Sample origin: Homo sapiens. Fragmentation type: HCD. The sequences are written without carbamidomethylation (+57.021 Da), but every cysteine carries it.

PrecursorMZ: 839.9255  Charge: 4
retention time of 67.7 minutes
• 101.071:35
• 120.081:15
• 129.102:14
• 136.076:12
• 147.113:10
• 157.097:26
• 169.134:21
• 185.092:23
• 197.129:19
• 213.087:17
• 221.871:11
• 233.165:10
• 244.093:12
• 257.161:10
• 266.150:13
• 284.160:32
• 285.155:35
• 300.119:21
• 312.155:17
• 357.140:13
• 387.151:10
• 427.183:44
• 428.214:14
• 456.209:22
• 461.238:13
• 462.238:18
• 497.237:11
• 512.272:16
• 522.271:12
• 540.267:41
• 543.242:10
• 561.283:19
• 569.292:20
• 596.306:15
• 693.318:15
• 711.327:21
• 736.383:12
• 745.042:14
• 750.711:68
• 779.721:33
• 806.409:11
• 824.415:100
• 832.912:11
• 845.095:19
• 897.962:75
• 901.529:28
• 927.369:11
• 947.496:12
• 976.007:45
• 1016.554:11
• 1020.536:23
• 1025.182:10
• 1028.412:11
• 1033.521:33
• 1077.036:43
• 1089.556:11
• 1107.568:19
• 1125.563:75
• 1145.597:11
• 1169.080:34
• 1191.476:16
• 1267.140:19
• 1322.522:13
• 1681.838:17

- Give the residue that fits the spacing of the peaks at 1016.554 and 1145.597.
  Peak-to-peak difference 129.043; matches glutamate (E), residue mass 129.043.

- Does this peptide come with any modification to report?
  No, nothing to report.

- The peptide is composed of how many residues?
  32 amino acid residues.

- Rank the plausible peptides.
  {"VGQPDVDLPVSPSDGVLPNSTHEDGILRPSMK": 0.99}

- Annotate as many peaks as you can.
  imm. Q at 101.071; a2 at 129.102; y1 at 147.113; b2 at 157.097; internal-PV-CO at 169.134; internal-SP at 185.092; internal-PV at 197.129; internal-PD at 213.087; a3 at 257.161; internal-PVS-H2O at 266.150; internal-PVS at 284.160; b3 at 285.155; internal-PSD at 300.119; internal-PDV at 312.155; internal-PSDG at 357.140; internal-SPSD at 387.151; internal-PDVD at 427.183; internal-PSDGV at 456.209; y4 at 462.238; b5 at 497.237; internal-PDVDL at 540.267; y15³⁺ at 561.283; internal-PSDGVL at 569.292; b6 at 596.306; b7-H2O at 693.318; b7 at 711.327; y21³⁺ at 750.711; y22³⁺ at 779.721; b8-H2O at 806.409; b8 at 824.415; y15-NH3²⁺ at 832.912; y24³⁺ at 845.095; y16²⁺ at 897.962; y8 at 901.529; y17²⁺ at 947.496; y18²⁺ at 976.007; y9 at 1016.554; b10 at 1020.536; y19²⁺ at 1033.521; y20²⁺ at 1077.036; b11-H2O at 1089.556; b11 at 1107.568; y21²⁺ at 1125.563; y10 at 1145.597; y22²⁺ at 1169.080; y24²⁺ at 1267.140; y15 at 1681.838

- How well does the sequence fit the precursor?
  Using the theoretical m/z of 839.9252, one obtains an error of +0.3 ppm.